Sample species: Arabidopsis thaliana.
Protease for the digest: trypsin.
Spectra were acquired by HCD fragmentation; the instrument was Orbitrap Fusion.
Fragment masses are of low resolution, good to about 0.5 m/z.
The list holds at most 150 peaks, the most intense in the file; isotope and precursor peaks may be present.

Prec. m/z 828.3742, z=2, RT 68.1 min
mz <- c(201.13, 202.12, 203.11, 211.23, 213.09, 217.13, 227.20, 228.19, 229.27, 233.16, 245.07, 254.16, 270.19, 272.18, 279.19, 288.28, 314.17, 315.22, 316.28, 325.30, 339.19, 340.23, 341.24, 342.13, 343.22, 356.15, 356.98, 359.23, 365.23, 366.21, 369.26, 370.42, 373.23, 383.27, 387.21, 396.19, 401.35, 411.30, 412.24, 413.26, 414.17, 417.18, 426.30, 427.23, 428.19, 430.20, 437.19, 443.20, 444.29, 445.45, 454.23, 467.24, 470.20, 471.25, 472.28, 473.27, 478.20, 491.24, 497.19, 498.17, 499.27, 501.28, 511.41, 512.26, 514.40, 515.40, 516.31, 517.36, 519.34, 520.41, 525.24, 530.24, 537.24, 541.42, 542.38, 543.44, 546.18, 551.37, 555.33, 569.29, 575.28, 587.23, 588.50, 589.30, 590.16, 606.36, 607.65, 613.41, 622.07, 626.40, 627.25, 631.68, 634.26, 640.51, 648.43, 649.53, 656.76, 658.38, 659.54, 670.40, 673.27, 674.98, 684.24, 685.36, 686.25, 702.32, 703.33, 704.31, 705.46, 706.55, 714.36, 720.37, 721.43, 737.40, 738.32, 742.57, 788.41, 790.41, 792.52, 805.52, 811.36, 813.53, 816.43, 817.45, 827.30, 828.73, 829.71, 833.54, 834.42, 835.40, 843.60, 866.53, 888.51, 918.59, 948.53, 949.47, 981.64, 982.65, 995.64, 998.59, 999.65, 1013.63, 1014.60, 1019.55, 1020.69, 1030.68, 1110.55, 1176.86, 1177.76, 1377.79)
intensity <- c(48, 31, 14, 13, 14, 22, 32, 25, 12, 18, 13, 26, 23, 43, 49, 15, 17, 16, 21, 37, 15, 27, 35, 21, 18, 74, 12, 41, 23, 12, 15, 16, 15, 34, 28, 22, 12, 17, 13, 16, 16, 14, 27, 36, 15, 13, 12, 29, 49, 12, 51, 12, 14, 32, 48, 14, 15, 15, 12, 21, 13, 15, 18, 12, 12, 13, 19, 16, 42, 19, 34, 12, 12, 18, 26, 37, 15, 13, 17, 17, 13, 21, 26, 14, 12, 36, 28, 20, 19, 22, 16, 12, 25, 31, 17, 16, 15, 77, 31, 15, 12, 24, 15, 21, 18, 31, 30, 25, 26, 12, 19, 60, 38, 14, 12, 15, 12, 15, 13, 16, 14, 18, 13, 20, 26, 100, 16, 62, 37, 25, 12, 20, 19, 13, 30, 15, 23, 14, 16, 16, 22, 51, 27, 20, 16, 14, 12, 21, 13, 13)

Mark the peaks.
279.19 = y2 +LF, 998.59 = y8, 272.18 = b3 +AAE, 359.23 = b4 +S, 472.28 = b5 +L, 543.44 = b6 +A, 658.38 = b7 +D, 1013.63 = b10 +PEE, 254.16 = b3-H2O, 341.24 = b4-H2O, 737.40 = b8-H2O, 473.27 = b5 iso1, 659.54 = b7 iso1, 1014.60 = b10 iso1

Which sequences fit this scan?
AAESLADPEEYSNLF
Assignment confidence: 99%